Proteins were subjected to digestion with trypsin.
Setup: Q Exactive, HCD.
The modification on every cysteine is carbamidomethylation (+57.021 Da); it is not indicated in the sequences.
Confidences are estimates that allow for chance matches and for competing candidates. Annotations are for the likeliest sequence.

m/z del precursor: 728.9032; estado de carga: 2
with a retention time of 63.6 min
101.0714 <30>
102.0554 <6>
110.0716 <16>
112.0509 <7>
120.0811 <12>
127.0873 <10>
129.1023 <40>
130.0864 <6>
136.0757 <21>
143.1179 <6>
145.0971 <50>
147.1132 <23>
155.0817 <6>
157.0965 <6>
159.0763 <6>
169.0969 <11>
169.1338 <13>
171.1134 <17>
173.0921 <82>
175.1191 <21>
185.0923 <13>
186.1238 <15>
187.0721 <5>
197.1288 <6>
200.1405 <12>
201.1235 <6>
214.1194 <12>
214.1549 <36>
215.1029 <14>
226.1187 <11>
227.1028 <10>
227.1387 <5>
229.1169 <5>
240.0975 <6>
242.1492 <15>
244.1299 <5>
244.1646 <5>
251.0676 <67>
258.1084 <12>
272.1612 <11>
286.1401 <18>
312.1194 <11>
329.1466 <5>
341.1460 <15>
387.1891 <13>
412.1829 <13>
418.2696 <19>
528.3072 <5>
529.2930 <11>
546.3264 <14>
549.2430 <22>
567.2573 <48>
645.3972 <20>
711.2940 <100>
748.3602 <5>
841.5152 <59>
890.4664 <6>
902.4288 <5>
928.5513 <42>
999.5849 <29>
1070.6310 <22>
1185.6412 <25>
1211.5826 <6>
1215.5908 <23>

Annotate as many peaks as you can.
y1 +K = 147.1132; y4 +TGL = 418.2696; y5 +Q = 546.3264; y6 +V = 645.3972; y8 +PV = 841.5152; y9 +S = 928.5513; y10 +A = 999.5849; y11 +A = 1070.6310; y12 +D = 1185.6412; b2 +TA = 173.0921; b3 +V = 272.1612; b4 +D = 387.1891; y1-H2O = 129.1023; y1-NH3 = 130.0864; y5-NH3 = 529.2930; b2-H2O = 155.0817; a2 = 145.0971; a3 = 244.1646; int DAA = 258.1084; int AVD = 286.1401; immonium Q = 101.0714

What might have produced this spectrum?
TAVDAASPVVQTGLK
Probability: 0.99
Lower-ranked matches: none